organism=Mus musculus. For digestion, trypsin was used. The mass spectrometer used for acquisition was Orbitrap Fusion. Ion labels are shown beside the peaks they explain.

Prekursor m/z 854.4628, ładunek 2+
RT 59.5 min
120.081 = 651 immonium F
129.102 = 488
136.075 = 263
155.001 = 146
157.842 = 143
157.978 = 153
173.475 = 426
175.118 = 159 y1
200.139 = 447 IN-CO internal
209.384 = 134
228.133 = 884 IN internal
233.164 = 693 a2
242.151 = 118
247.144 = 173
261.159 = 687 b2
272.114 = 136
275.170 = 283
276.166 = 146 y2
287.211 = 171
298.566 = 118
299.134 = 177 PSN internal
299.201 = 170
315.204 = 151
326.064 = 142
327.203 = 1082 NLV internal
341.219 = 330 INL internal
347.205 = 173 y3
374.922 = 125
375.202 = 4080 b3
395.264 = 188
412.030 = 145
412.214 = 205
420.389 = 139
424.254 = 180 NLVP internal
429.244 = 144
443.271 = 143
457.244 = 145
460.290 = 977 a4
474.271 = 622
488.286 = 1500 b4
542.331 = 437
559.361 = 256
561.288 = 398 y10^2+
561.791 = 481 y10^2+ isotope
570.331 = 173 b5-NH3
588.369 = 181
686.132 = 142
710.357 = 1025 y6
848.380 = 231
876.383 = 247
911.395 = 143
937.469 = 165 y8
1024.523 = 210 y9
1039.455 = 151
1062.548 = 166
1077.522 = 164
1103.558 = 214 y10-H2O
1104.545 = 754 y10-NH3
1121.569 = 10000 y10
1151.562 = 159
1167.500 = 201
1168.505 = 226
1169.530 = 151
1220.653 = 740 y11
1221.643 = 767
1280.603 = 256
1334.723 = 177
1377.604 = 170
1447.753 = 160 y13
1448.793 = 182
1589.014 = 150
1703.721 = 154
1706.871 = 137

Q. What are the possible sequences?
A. FINLVPSNLPHEATR
Estimated probability: 99%